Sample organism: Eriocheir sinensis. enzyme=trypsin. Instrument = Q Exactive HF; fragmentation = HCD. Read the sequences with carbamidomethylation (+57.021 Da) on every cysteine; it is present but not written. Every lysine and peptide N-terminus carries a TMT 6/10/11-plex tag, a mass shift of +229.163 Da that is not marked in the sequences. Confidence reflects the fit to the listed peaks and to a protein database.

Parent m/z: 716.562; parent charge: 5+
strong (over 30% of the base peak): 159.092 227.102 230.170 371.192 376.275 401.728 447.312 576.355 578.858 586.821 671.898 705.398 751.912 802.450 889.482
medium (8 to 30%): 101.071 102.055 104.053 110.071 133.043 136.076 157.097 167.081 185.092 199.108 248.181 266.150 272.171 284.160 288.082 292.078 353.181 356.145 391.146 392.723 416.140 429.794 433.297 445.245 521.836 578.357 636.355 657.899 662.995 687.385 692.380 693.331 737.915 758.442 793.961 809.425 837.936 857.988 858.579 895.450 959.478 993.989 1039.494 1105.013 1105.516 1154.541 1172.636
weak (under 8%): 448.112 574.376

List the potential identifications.
KVATPSNWCN[Deamidated]GDQCMVVPSVSPEEAK, 98%

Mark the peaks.
376.275,y1
447.312,y2
576.355,y3
705.398,y4
802.450,y5
401.728,y5++
889.482,y6
445.245,y6++
1172.636,y9
586.821,y9++
636.355,y10++
858.579,b4
429.794,b4++
521.836,b6++
578.858,b7++
671.898,b8++
751.912,b9++
809.425,b10++
837.936,b11++
895.450,b12++
959.478,b13++
1039.494,b14++
1105.013,b15++
1154.541,b16++
687.385,y4-H2O
392.723,y5-H2O++
157.097,int PS-CO
167.081,int PS-H2O
185.092,int PS
199.108,int TP
227.102,int PE
266.150,int VPS-H2O
284.160,int VPS
288.082,int N[Deamidated]GD
292.078,int CM
356.145,int PEE
371.192,int PSVS
391.146,int CMV
416.140,int N[Deamidated]GDQ
448.112,int CN[Deamidated]GD
101.071,immonium Q
102.055,immonium E
104.053,immonium M
133.043,immonium C(cam)
159.092,immonium W
230.170,intact tag
1105.516,b15++ isotope

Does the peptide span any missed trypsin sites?
The number of missed sites is 1: after K1.